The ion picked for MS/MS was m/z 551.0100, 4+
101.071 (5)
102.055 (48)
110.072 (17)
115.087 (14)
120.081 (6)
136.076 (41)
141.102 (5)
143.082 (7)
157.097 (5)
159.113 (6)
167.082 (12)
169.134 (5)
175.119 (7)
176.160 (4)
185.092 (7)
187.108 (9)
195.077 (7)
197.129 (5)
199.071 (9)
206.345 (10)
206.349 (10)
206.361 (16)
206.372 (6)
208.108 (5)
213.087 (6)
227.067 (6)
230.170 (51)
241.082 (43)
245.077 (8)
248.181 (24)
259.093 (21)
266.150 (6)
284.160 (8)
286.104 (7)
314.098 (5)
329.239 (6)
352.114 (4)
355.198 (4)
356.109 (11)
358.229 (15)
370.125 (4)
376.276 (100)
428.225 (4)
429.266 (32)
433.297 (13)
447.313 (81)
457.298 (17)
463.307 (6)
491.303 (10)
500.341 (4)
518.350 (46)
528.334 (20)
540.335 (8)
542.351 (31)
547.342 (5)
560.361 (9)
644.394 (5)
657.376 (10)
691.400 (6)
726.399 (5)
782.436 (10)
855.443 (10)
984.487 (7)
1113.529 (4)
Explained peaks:
376.28 y(1)
447.31 y(2)
230.17 whole tag
102.06 Imm-E
518.35 y(3)
429.27 b(2)
542.35 b(3)
358.23 b(1)
657.38 b(4)
855.44 b(6)-H3PO4
984.49 b(7)-H3PO4
726.40 b(5)-H3PO4
101.07 Imm-Q
500.34 y(3)-H2O
1113.53 b(8)-H3PO4
Top candidate: (+229.16)-QALDS(+79.97)EEEEEDVAAK(+229.16)
Confidence: 99%
Not ruled out: nothing close
Molecular formula: C83[13C]8H148N19[15N]2O39P | Calculated mass: 2200.0190 Da | Mass error: -3.7 ppm | Matched intensity: 48% | Source protein: Reticulophagy regulator 2 (RETREG2, Q8NC44) | Residues: 381-395 | Neutral mass: 2200.011 Da

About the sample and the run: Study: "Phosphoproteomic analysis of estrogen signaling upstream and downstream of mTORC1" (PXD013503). Sample source (organism): Homo sapiens. Recorded for this sample: strain: MCF-7; material: cells; mixed conditions: estrogen; estrogen plus rapamycin. Spectra from Q Exactive.